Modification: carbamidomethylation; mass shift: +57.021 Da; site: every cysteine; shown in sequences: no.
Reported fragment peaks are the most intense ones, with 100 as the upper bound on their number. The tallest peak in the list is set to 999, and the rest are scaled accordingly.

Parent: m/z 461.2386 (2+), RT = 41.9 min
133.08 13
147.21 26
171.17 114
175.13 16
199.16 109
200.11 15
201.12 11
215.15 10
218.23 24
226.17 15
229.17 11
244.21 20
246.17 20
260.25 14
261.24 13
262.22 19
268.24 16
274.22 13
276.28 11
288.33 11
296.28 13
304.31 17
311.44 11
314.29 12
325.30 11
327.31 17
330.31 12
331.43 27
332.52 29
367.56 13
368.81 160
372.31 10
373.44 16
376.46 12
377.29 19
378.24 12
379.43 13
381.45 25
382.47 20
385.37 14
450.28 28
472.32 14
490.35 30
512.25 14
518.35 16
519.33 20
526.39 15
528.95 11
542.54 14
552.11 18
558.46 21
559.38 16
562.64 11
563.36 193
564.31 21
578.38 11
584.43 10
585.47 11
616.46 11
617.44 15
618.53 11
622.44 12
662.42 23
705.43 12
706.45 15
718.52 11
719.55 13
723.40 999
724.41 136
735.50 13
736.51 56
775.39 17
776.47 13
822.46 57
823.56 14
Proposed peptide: VVCLSTDK
Estimated confidence: 99%
Precursor error: -1.2 ppm
Share of listed intensity explained: 59%
Peak assignments:
ion	m/z
y1	147.21
a2	171.17
b2	199.16
y4	450.28
y5	563.36
y5 13C	564.31
y6	723.40
y6 13C	724.41
y7	822.46
y7 13C	823.56

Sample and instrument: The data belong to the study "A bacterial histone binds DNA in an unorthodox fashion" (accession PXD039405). The sample: organism: Bdellovibrio bacteriovorus; material: cells; extract: sucrose gradient top fraction (soluble cytosolic proteins); method: LTQ Orbitrap Velos, CID, 120 min stepped gradient. The proteins were cleaved with trypsin. The spectra were recorded with CID fragmentation. Fragment tolerance: 0.5 m/z.